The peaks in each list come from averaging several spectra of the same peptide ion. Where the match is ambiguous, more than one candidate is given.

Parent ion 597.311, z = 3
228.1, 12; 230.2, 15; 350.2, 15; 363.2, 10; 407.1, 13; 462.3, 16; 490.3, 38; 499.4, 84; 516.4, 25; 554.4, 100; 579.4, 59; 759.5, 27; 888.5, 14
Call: RSKPPPPAAESPEAEAR (about even)
Assignments: y7 at 759.5 | y8 at 888.5 | y2-H2O at 228.1 | b8-H2O 2+ at 407.1

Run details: Organism of origin: Zea mays. Tandem mass spectra were obtained by HCD. Fragment m/z values are accurate only to about 0.5.